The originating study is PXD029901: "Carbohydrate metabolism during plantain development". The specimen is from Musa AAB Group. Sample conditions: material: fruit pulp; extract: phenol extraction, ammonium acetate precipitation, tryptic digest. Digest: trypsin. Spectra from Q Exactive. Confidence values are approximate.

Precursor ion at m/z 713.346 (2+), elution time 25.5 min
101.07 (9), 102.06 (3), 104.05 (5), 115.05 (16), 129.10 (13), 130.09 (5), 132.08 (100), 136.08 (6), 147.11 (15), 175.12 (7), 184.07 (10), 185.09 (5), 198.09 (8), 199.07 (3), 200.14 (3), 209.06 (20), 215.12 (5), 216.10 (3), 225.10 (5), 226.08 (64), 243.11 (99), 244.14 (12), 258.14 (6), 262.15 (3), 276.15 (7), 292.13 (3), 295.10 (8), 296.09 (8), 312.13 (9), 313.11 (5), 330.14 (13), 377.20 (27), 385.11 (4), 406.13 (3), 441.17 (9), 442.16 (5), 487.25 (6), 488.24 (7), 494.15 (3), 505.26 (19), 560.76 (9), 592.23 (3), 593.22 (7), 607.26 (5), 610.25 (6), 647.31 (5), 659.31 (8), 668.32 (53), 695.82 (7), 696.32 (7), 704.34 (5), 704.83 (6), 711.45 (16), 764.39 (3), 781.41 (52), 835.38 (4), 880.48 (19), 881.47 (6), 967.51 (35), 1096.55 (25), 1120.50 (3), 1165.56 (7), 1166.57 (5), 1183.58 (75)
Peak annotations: imm(Q) at 101.07 | imm(E) at 102.06 | y1-H2O at 129.10 | y1-NH3 at 130.09 | imm(Y) at 136.08 | y1 at 147.11 | internal QS-H2O at 198.09 | internal QS at 216.10 | b2-H2O at 225.10 | b2-NH3 at 226.08 | b2 at 243.11 | y2-H2O at 258.14 | y2 at 276.15 | internal YQ at 292.13 | b3-H2O at 312.13 | b3-NH3 at 313.11 | b3 at 330.14 | y3 at 377.20 | b4-H2O at 441.17 | b4-NH3 at 442.16 | y4-H2O at 487.25 | y4-NH3 at 488.24 | y4 at 505.26 | y11-H2O(2+) at 647.31 | y5 at 668.32 | prec-H2O(2+) at 704.34 | prec-NH3(2+) at 704.83 | y6-NH3 at 764.39 | y6 at 781.41 | y7 at 880.48 | y8 at 967.51 | y9 at 1096.55 | y10 at 1183.58
Leading candidate: NQSESVIYQTEK
Posterior probability: 0.99
Molecular formula: C60H96N16O24 | Neutral mass: 1424.677 Da